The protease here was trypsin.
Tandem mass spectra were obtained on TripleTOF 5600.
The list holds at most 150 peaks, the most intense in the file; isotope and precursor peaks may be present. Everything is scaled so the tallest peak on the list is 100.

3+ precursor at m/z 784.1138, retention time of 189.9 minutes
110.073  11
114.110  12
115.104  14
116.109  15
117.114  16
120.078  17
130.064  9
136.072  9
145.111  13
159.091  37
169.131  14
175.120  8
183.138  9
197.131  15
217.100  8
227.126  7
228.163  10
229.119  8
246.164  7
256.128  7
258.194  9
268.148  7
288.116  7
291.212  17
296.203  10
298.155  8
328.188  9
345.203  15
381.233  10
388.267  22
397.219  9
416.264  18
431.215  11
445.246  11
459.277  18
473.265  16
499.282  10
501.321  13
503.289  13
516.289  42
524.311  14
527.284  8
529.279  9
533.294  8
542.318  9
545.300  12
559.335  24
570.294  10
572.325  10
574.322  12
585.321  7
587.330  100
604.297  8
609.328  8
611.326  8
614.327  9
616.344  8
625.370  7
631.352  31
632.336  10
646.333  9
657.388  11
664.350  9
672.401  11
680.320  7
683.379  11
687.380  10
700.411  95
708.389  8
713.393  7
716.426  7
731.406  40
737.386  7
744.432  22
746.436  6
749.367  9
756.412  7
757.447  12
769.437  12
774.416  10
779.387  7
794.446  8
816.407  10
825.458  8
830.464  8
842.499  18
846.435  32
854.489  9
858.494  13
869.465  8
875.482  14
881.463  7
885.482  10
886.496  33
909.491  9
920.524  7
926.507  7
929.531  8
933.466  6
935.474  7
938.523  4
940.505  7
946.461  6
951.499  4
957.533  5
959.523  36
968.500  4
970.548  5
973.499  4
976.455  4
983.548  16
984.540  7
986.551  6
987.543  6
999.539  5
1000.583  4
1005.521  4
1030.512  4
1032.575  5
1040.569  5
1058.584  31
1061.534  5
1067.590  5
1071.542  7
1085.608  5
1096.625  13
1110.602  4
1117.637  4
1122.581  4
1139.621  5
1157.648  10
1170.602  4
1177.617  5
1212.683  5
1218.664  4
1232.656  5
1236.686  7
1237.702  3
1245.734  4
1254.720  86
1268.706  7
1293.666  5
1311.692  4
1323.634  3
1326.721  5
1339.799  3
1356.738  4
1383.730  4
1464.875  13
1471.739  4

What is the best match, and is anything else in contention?
(+144.10)-LSNGALWPIPVVLDVSEALGR (near certain, 99%)

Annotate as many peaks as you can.
114.11 tag reporter | 115.10 tag reporter | 116.11 tag reporter | 117.11 tag reporter | 145.11 intact tag | 159.09 immonium W | 175.12 y(1) | 197.13 internal PV | 229.12 internal LD | 258.19 b(1) | 328.19 internal VLD | 416.26 y(4) | 459.28 b(3) | 516.29 b(4) | 524.31 internal PVVLD | 527.28 y(5)-H2O | 545.30 y(5) | 559.34 a(5) | 570.29 b(5)-NH3 | 587.33 b(5) | 614.33 y(6)-H2O | 632.34 y(6) | 683.38 b(6)-NH3 | 700.41 b(6) | 713.39 y(7)-H2O | 731.41 y(7) | 846.44 y(8) | 858.49 a(7) | 869.47 b(7)-NH3 | 886.50 b(7) | 959.52 y(9) | 983.55 b(8) | 1040.57 y(10)-H2O | 1058.58 y(10) | 1096.63 b(9) | 1157.65 y(11) | 1236.69 y(12)-H2O | 1254.72 y(12) | 1464.88 y(14)

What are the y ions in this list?
y1, y4, y5, y6, y7, y8, y9, y10, y11, y12 and y14.

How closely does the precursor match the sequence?
The expected m/z is 784.1132, making the error +0.7 ppm.

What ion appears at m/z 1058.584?
The m/z 1058.584 peak is y(10), meaning the last 10 residues (VLDVSEALGR), charge 1+.